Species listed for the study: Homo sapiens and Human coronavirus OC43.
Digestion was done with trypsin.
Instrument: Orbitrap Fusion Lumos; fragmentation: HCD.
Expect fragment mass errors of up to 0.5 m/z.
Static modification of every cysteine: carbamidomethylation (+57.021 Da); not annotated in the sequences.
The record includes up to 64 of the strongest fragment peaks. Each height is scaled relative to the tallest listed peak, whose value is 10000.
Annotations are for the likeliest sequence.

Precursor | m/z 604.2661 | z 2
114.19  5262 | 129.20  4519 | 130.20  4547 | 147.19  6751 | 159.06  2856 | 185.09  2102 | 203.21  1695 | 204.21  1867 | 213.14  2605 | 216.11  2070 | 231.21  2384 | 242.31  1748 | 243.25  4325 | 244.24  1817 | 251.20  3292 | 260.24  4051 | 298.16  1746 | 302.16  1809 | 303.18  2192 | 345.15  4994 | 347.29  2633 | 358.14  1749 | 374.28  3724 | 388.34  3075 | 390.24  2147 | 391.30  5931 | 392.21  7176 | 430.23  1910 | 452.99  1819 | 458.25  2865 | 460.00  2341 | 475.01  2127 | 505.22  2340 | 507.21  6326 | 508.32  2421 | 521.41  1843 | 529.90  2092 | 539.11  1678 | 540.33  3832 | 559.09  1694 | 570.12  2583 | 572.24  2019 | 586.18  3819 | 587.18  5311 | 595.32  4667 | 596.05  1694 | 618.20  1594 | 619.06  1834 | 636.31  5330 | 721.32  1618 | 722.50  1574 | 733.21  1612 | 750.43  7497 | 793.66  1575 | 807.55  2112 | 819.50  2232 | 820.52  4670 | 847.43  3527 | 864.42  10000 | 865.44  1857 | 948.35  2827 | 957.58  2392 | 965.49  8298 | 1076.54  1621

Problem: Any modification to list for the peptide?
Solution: Yes. The peptide carries the following: acetylation on the N-terminus.

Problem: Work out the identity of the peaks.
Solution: 114.19 (b1) | 129.20 (y1-H2O) | 147.19 (y1) | 242.31 (y2-H2O) | 243.25 (b2) | 260.24 (y2) | 347.29 (y3) | 430.23 (a4) | 458.25 (b4) | 507.21 (y4) | 508.32 (y4 M+1) | 572.24 (b5) | 595.32 (prec-H2O++) | 636.31 (y5) | 750.43 (y6) | 864.42 (y7) | 865.44 (y7 M+1) | 948.35 (b8) | 965.49 (y8) | 1076.54 (y9-H2O)

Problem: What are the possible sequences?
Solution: [Acetyl]-AETNNECSIK 0.99

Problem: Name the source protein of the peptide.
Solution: Kinesin heavy chain isoform 5A (KIF5A, Q12840, Homo sapiens), residues 2 to 11.

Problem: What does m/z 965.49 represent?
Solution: m/z 965.49 is due to y8, that is, the last 8 residues (TNNECSIK), charge 1+.

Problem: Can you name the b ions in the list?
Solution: b1, b2, b4, b5 and b8.

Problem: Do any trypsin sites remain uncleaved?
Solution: No, none.